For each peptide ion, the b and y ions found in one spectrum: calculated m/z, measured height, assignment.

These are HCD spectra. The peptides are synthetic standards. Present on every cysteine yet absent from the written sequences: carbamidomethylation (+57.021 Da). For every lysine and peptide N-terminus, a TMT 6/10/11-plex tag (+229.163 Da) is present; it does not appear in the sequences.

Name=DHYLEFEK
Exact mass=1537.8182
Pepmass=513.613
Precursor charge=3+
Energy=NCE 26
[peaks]
1) 241.632|700 b2 2+
2) 253.163|100 y2 2+
3) 323.163|7299 b3 2+
4) 326.697|1300 y3 2+
5) 345.197|400 b1
6) 376.276|4299 y1
7) 379.705|5698 b4 2+
8) 391.218|100 y4 2+
9) 444.227|9999 b5 2+
10) 447.760|200 y5 2+
11) 482.256|6201 b2
12) 505.318|5800 y2
13) 517.761|1600 b6 2+
14) 582.282|800 b7 2+
15) 645.319|4199 b3
16) 652.387|7299 y3
17) 758.403|1400 b4
18) 781.429|6699 y4
19) 887.446|1600 b5
20) 894.513|1300 y5

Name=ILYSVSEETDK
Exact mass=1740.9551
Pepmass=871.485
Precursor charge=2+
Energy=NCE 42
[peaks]
1) 343.254|9999 b1
2) 376.276|6801 y1
3) 456.338|4799 b2
4) 491.303|700 y2
5) 592.350|800 y3
6) 619.402|1600 b3
7) 706.434|1400 b4
8) 721.393|500 y4
9) 805.502|300 b5
10) 850.436|200 y5
11) 892.534|300 b6
12) 937.468|600 y6
13) 1021.577|200 b7
14) 1036.536|200 y7
15) 1123.568|300 y8
16) 1150.619|100 b8
17) 1286.631|200 y9

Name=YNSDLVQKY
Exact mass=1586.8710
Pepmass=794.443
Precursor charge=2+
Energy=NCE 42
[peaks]
1) 393.234|1800 b1
2) 507.276|1400 b2
3) 539.339|1700 y2
4) 594.308|600 b3
5) 667.398|1600 y3
6) 703.906|100 b8 2+
7) 709.335|9999 b4
8) 766.466|700 y4
9) 822.419|3000 b5
10) 879.550|600 y5
11) 921.488|1500 b6
12) 994.577|200 y6
13) 1049.547|600 b7
14) 1081.609|200 y7
15) 1195.652|300 y8

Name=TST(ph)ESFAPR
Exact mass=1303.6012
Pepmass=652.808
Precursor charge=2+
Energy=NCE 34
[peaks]
1) 175.119|7299 y1
2) 272.172|9901 y2
3) 331.218|6000 b1
4) 343.209|5297 y3
5) 418.250|2700 b2
6) 490.277|3401 y4
7) 577.309|9999 y5
8) 599.264|1200 b3
9) 706.352|8197 y6
10) 728.307|1200 b4
11) 815.339|1100 b5
12) 962.407|700 b6

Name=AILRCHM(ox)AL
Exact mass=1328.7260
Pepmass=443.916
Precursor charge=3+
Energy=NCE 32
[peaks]
1) 132.102|700 y1
2) 203.139|500 y2
3) 301.207|100 b1
4) 342.242|300 b4 2+
5) 350.174|200 y3
6) 414.291|200 b2
7) 422.257|700 b5 2+
8) 490.787|9999 b6 2+
9) 564.304|1300 b7 2+
10) 599.823|500 b8 2+

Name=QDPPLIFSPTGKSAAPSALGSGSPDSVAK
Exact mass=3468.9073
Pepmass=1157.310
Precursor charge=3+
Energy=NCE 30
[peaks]
1) 358.229|555 b1
2) 376.276|1111 y1
3) 447.313|555 y2
4) 473.256|9999 b2
5) 633.413|1666 y4
6) 845.493|555 y6
7) 893.529|555 b6
8) 949.543|1111 b14 2+
9) 985.062|2778 b15 2+
10) 1112.623|1111 b18 2+
11) 1133.600|1111 y10
12) 1169.165|555 b19 2+
13) 1172.150|1111 y21 2+
14) 1215.666|555 y22 2+
15) 1289.200|555 y23 2+
16) 1499.337|6113 y27 2+
17) 1501.806|1666 y14

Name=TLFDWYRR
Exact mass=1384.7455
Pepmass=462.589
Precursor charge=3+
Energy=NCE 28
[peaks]
1) 175.119|600 y1
2) 247.645|100 y3 2+
3) 331.220|300 y2
4) 340.685|9999 y4 2+
5) 398.198|100 y5 2+
6) 444.302|700 b2
7) 494.283|100 y3
8) 591.370|200 b3
9) 606.324|300 b7 2+
10) 706.397|1700 b4

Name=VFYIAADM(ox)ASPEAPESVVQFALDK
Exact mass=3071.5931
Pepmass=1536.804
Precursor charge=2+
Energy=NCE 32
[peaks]
1) 329.239|3200 b1
2) 376.276|9999 y1
3) 476.307|3501 b2
4) 491.303|2500 y2
5) 604.387|2400 y3
6) 639.370|6298 b3
7) 675.424|3300 y4
8) 752.454|7597 b4
9) 822.492|3300 y5
10) 823.492|7201 b5
11) 894.529|3601 b6
12) 950.551|2800 y6
13) 1009.556|6298 b7
14) 1049.619|2500 y7
15) 1148.688|500 y8
16) 1156.591|1200 b8
17) 1227.628|2400 b9
18) 1235.720|1000 y9
19) 1314.660|3401 b10
20) 1461.815|3100 y11
21) 1532.852|1000 y12
22) 1540.755|600 b12
23) 1611.793|700 b13
24) 1758.948|1500 y14

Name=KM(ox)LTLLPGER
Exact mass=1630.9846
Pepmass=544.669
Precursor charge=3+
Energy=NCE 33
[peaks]
1) 175.119|9999 y1
2) 229.622|357 y4 2+
3) 294.218|2856 b1 2+
4) 361.183|357 y3
5) 367.735|1190 b2 2+
6) 424.277|1310 b3 2+
7) 458.236|5356 y4
8) 474.801|3215 b4 2+
9) 531.343|6904 b5 2+
10) 571.320|2380 y5
11) 587.885|9164 b6 2+
12) 664.922|952 b8 2+
13) 684.404|4047 y6
14) 729.444|1904 b9 2+
15) 785.452|2856 y7
16) 898.536|1190 y8
17) 1045.571|238 y9
18) 1174.763|238 b6

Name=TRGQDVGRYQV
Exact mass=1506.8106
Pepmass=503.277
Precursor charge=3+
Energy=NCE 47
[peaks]
1) 118.086|1000 y1
2) 244.163|1000 b2 2+
3) 246.145|500 y2
4) 272.674|600 b3 2+
5) 331.218|1600 b1
6) 336.703|1000 b4 2+
7) 394.217|9999 b5 2+
8) 443.751|1000 b6 2+
9) 472.262|2199 b7 2+
10) 487.319|300 b2
11) 544.340|2400 b3
12) 622.331|4199 y5
13) 631.844|400 b9 2+
14) 721.399|1899 y6
15) 787.426|1300 b5
16) 836.426|400 y7
17) 943.516|700 b7
18) 1021.506|600 y9

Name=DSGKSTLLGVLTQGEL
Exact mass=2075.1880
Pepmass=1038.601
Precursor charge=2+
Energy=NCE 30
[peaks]
1) 345.197|1899 b1
2) 432.229|400 b2
3) 446.225|1300 y4
4) 547.272|1400 y5
5) 630.882|2800 b8 2+
6) 659.393|3601 b9 2+
7) 660.356|900 y6
8) 708.927|8700 b10 2+
9) 765.469|8300 b11 2+
10) 794.480|500 y13 2+
11) 815.993|5297 b12 2+
12) 846.509|600 b4
13) 866.506|1000 y15 2+
14) 880.022|6098 b13 2+
15) 908.533|5097 b14 2+
16) 933.541|400 b5
17) 973.054|9999 b15 2+
18) 1034.588|400 b6
19) 1147.672|1200 b7
20) 1260.756|2400 b8
21) 1317.778|700 b9
22) 1416.846|2500 b10
23) 1529.930|1700 b11
24) 1732.005|500 y15

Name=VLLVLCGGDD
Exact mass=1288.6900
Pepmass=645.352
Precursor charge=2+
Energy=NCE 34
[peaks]
1) 134.045|600 y1
2) 249.072|1899 y2
3) 306.093|300 y3
4) 329.239|1000 b1
5) 363.115|800 y4
6) 442.323|1800 b2
7) 523.145|1300 y5
8) 555.407|5600 b3
9) 636.229|900 y6
10) 654.475|9999 b4
11) 767.559|5200 b5
12) 927.590|1200 b6
13) 984.611|400 b7
14) 1041.633|300 b8